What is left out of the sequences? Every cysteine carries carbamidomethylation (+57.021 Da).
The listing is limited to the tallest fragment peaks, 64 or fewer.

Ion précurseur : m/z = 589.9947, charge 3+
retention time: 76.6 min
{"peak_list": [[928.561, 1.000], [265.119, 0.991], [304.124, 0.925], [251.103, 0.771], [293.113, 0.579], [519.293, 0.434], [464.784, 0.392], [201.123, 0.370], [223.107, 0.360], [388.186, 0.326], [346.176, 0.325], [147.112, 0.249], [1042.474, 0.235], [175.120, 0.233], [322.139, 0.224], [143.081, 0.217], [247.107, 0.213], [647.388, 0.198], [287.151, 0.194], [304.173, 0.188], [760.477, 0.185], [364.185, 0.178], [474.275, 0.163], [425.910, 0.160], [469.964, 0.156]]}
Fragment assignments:
147.112  y1
201.123  y2-NH3
223.107  SY-CO internal
251.103  SY internal
265.119  a2
293.113  b2
322.139  SYA internal
346.176  LSY-H2O internal
364.185  LSY internal
388.186  b3-H2O
464.784  y9^2+
519.293  y5
647.388  y6
760.477  y7
928.561  y9
Peptide matches:
1. EYILSYAPALKPFGAK (high, 90%)
PTMs: none
Chemical formula: C86H130N18O22
Precursor mass error: +0.9 ppm
Taxon: Bos taurus
Measured neutral mass: 1766.962 Da
Residues whose order the peaks leave open: E1-Y2, I3-A7, P8-A9, P12-A15

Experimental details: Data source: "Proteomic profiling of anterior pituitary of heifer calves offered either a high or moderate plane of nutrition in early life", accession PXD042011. The sample under study is from Bos taurus. Conditions of this sample: material: anterior pituitary; time: 21 weeks of age. The protease here was trypsin. Which instrument and fragmentation? Q Exactive HF and HCD.